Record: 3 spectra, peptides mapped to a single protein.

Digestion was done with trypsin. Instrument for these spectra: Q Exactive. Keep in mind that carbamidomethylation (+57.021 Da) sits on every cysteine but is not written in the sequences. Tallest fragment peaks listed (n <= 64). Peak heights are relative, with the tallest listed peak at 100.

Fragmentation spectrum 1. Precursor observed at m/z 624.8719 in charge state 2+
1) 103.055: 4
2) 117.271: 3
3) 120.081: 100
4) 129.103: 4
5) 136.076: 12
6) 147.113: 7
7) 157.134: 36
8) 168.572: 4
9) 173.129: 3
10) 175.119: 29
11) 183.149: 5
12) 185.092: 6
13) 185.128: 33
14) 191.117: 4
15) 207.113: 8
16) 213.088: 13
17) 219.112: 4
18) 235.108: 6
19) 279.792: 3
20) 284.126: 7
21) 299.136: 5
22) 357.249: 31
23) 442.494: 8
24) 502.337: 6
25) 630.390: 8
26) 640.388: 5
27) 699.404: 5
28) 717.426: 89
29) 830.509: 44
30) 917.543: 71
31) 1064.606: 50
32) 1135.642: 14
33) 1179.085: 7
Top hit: LAFSISQTLLR 99%
Ion assignments: 175.119: y1 +R, 502.337: y4 +TLL, 630.390: y5 +Q, 717.426: y6 +S, 830.509: y7 +I, 917.543: y8 +S, 1064.606: y9 +F, 1135.642: y10 +A, 185.128: b2 +LA, 699.404: y6-H2O, 157.134: a2, 191.117: AF-CO internal, 207.113: FS-CO internal, 219.112: AF internal, 235.108: FS internal, 120.081: Imm-F

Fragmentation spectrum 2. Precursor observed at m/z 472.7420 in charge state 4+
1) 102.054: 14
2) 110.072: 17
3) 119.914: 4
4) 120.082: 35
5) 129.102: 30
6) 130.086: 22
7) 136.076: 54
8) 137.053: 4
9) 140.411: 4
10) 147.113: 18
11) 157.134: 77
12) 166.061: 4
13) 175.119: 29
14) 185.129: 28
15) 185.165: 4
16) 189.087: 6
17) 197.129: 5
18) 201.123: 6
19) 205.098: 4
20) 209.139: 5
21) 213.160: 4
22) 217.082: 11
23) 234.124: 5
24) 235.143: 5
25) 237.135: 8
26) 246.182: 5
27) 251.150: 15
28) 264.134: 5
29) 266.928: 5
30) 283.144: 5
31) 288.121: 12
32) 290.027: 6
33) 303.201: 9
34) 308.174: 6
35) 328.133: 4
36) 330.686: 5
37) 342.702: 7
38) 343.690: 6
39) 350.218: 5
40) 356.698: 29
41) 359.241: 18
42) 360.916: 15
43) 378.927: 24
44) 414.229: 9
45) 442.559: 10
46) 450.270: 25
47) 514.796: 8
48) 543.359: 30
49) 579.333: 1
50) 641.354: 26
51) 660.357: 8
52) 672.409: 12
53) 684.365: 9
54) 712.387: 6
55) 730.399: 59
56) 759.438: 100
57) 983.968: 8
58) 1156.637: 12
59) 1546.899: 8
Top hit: LHVHATAPM[Oxidation]TEAYFGVK 99%
Ion assignments: 147.113: y1 +K, 246.182: y2 +V, 303.201: y3 +G, 450.270: y4 +F, 684.365: y6 +AY, 251.150: b2 +LH, 350.218: b3 +V, 730.399: b7, 414.229: b8++ +P, 129.102: y1-H2O, 130.086: y1-NH3, 641.354: b6-H2O, 712.387: b7-H2O, 356.698: b7-H2O++, 308.174: VHA internal, 102.054: Imm-E, 110.072: Imm-H, 120.082: Imm-F, 136.076: Imm-Y

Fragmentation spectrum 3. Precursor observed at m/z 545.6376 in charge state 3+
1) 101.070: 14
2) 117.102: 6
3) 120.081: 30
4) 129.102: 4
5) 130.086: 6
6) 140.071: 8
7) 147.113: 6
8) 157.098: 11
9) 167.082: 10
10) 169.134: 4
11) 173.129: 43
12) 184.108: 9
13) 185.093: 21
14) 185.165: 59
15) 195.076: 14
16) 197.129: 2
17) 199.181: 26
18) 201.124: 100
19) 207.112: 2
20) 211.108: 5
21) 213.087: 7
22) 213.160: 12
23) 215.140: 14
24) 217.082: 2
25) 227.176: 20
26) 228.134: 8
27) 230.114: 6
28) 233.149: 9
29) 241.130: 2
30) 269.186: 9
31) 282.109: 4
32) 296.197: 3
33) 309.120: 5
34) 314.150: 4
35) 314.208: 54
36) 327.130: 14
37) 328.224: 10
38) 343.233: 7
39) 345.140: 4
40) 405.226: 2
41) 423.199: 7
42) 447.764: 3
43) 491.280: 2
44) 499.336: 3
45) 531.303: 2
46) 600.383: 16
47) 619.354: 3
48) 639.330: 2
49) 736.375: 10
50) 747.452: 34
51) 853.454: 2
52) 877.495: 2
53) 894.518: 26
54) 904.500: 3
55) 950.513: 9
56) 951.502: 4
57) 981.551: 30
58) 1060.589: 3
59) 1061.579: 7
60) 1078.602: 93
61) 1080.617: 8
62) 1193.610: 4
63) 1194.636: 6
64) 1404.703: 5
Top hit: IVQTDPSFFTRPVK 99%
Ion assignments: 147.113: y1 +K, 343.233: y3 +PV, 499.336: y4 +R, 600.383: y5 +T, 747.452: y6 +F, 894.518: y7 +F, 447.764: y7++, 981.551: y8 +S, 491.280: y8++, 1078.602: y9 +P, 213.160: b2 +IV, 129.102: y1-H2O, 130.086: y1-NH3, 877.495: y7-NH3, 1060.589: y9-H2O, 1061.579: y9-NH3, 639.330: y11-NH3++, 736.375: b13-NH3++, 185.165: a2, 157.098: PS-CO internal, 167.082: PS-H2O internal, 169.134: PV-CO internal, 185.093: PS internal, 197.129: PV internal, 213.087: DP internal, 217.082: TD internal, 228.134: VQ internal, 230.114: QT internal, 327.130: QTD-H2O internal, 345.140: QTD internal, 405.226: FTR internal, 101.070: Imm-Q, 120.081: Imm-F

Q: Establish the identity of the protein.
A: DUF5723 domain-containing protein (HMPREF9195_00197, A0AA87TFG8, Treponema medium).

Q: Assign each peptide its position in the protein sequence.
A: LHVHATAPMTEAYFGVK (76-92), IVQTDPSFFTRPVK (219-232), LAFSISQTLLR (379-389).

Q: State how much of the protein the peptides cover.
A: Together they cover 42 out of 454 residues (9%).